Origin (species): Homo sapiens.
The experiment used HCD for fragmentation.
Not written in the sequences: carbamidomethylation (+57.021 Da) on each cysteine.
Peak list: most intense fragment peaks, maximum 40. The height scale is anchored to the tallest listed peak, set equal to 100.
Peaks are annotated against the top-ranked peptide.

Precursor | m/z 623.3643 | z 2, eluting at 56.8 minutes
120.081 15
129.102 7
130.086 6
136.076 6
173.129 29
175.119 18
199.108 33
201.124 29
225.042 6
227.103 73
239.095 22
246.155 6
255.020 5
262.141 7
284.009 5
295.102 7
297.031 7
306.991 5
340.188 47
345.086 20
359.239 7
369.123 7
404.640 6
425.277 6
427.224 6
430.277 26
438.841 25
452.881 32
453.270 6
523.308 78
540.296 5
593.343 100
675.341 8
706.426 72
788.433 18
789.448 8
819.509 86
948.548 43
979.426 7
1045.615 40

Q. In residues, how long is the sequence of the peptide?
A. 11 residues long.

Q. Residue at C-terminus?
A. Arginine, symbol R.

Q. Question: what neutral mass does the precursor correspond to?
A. A neutral mass of 1244.714 Da follows from (m/z − 1.00728) × 2.

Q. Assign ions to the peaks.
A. 175.12 y1 +R, 246.16 y2 +A, 359.24 y3 +L, 430.28 y4 +A, 593.34 y5 +Y, 706.43 y6 +L, 819.51 y7 +L, 948.55 y8 +E, 1045.62 y9 +P, 523.31 y9++, 201.12 b2 +LS, 427.22 b4 +PE, 540.30 b5 +L, 173.13 a2, 199.11 int PE-CO, 227.10 int PE, 340.19 int PEL, 453.27 int PELL, 136.08 immonium Y

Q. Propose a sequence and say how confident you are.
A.
#1 LSPELLYALAR: 0.99

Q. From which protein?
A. Fucose mutarotase (FUOM, A2VDF0), residues 11 to 21.

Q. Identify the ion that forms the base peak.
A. The peak at m/z 593.343 is the ion y5, which here means the last 5 residues (YALAR), charge 1+.

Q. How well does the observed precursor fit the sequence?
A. With a calculated m/z of 623.3637, the error comes to +0.9 ppm.

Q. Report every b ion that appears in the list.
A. b2, b4 and b5.